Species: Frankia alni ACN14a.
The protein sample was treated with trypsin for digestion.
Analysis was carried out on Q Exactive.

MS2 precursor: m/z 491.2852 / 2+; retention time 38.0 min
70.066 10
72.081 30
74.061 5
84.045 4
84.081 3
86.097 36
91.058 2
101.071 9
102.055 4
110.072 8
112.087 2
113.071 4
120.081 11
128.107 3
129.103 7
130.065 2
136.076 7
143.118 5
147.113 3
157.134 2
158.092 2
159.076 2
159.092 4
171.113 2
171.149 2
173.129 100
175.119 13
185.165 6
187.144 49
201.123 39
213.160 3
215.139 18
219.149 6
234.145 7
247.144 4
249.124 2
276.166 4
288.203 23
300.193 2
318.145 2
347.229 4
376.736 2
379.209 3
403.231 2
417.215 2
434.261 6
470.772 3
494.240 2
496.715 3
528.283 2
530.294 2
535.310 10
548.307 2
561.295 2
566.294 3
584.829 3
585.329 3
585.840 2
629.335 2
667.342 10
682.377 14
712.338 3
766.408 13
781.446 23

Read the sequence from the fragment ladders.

From precursor m/z 491.2852 and charge 2+, the neutral mass comes to 980.556 Da.

y fragments, read from the C-terminus, starting with one water and one proton (19.018):
y1 147.113: +128.095 = K
y2 234.145: +87.032 = S
y3 347.229: +113.084 = L/I
y4 434.261: +87.032 = S
y5 535.310: +101.049 = T
y6 682.377: +147.067 = F
y7 781.446: +99.069 = V
The whole peptide (MH+) lies 200.12 above the last y ion, matching a gap (could be L/I + S, or T + V, in either order)

b ions in order from the N-terminus, measured from a proton (1.007):
b2 201.123: +200.116 = a gap (could be L/I + S, or T + V, in either order)
b3 300.193: +99.070 = V
b5 548.307: +248.114 = a gap (could be F + T, in either order)

These singly charged ions give only part of the sequence: <gap 200.116>VFTSLSK. Any L could be I.

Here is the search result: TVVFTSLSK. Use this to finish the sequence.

- TV: calculated 200.116, observed 200.116
Whole peptide: calculated 980.554 Da, measured 980.556.

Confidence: very strong
Fragment matches:
mz,ion
72.081,immonium V
74.061,a1
84.081,immonium K-NH3
86.097,immonium L/I
120.081,immonium F
129.103,y1-H2O
147.113,y1
173.129,a2
201.123,b2
219.149,int VF-CO
234.145,y2
247.144,int VF
249.124,int FT
300.193,b3
347.229,y3
434.261,y4
530.294,b5-H2O
535.310,y5
548.307,b5
682.377,y6
781.446,y7